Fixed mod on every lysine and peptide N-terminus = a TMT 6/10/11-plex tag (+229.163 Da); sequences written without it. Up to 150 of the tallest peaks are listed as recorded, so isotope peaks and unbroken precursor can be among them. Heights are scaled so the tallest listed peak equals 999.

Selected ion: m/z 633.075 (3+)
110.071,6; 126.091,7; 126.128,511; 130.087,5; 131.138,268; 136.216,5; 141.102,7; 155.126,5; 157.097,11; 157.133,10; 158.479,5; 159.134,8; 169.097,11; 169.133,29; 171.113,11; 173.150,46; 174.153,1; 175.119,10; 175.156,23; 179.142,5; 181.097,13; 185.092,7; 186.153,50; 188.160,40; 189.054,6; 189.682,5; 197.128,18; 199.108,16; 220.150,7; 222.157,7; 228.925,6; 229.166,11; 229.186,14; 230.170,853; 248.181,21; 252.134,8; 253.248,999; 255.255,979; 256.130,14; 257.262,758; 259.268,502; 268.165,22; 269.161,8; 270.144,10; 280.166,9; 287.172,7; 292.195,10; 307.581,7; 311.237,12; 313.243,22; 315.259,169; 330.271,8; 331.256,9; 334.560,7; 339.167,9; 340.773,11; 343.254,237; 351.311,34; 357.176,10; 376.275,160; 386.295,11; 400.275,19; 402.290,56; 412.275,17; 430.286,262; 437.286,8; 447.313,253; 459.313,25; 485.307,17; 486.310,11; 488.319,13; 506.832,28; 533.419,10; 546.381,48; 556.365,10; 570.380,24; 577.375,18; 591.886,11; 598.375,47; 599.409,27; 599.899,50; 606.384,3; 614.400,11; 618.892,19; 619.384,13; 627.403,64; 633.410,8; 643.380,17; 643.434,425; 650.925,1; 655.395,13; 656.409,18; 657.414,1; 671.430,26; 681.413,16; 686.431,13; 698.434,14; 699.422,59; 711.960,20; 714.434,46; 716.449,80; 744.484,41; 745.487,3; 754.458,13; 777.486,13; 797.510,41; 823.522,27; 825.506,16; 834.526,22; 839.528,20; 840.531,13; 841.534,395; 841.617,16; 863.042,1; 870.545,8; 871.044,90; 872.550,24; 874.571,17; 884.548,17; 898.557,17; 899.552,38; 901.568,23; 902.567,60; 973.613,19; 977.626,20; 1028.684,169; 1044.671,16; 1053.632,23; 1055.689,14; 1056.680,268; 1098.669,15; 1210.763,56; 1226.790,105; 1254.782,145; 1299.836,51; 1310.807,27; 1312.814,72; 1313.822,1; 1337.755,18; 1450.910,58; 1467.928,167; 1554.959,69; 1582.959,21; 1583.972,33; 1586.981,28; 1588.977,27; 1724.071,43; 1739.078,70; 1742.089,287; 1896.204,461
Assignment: LSPATKPTPVAK
Probability correct: 99%
Modifications: only the fixed ones; Calculated monoisotopic mass: 1896.2017 Da; Matched intensity: 47%; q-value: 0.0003; Neutral mass: 1896.203 Da; Residues the ladder does not order: P3-A4
Annotated peaks: 126.13 reporter ion, 131.14 reporter ion, 230.17 cleaved tag, 252.13 internal-PAT-H2O, 256.13 internal-SPA, 268.17 internal-PVA, 270.14 internal-PAT, 315.26 a1, 343.25 b1, 357.18 internal-SPAT, 376.28 y1, 402.29 a2, 412.28 b2-H2O, 430.29 b2, 447.31 y2, 546.38 y3, 556.37 internal-TKP, 570.38 a4, 577.38 b7++, 598.38 b4, 599.90 y7++, 618.89 b8-H2O++, 619.38 b8-NH3++, 627.40 parent-NH3+++, 643.43 y4, 657.41 internal-TKPT, 671.43 a5, 681.41 b5-H2O, 699.42 b5, 744.48 y5, 745.49 y5 isotope, 823.52 y6-H2O, 825.51 internal-PATKPT, 841.53 y6, 1028.68 a6, 1056.68 b6, 1226.79 a8, 1254.78 b8, 1299.84 y8, 1450.91 b10, 1467.93 y10, 1554.96 y11

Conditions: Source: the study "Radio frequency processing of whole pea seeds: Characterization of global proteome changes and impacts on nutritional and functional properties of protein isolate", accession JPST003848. The biological material was derived from Lathyrus oleraceus subsp. oleraceus. Experimental condition: material: seed protein isolate. enzyme=trypsin. Acquisition instrument: Q Exactive.